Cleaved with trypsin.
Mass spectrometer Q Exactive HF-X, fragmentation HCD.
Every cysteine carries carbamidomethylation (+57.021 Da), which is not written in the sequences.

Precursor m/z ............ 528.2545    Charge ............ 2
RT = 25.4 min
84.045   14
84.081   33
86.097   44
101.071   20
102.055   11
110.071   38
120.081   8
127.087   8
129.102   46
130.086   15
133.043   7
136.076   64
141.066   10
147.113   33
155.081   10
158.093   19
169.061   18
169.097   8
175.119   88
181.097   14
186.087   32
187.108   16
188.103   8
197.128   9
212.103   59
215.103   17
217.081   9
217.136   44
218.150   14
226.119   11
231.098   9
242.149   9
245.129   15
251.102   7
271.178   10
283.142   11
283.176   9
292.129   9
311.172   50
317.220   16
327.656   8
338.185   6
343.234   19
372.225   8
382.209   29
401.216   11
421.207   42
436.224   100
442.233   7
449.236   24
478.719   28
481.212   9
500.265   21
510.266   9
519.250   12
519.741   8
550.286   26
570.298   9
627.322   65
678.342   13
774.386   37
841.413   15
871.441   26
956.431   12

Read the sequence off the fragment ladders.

Taking the precursor at m/z 528.2545 with its charge of 2+, we get a neutral mass of 1054.494 Da.

The y series goes from the C-terminus, and its starting value is water plus a proton (19.018):
y1 175.119: +156.101 = R
y3 449.236: +274.117 = tentatively H + H
y4 550.286: +101.050 = T
y5 678.342: +128.056 = Q
y6 841.413: +163.071 = Y
y7 956.431: +115.018 = D
Last y ion to MH+: 99.07 = V

These singly charged ions give only part of the sequence: VDYQT(274.117 Da)R.

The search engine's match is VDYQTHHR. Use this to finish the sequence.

274.117 Da is HH, whose residues add up to 274.118.
Whole peptide: calculated 1054.494 Da, measured 1054.494.

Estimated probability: 0.99
Peak annotations: {"y1": 175.119, "y3": 449.236, "y4": 550.286, "y5": 678.342, "y6": 841.413, "y6++": 421.207, "y7": 956.431, "y7++": 478.719, "b2": 215.103, "y1-NH3": 158.093, "a2": 187.108, "precursor-H2O++": 519.250, "precursor-NH3++": 519.741, "Q-NH3 immonium": 84.045, "Q immonium": 101.071, "H immonium": 110.071, "Y immonium": 136.076}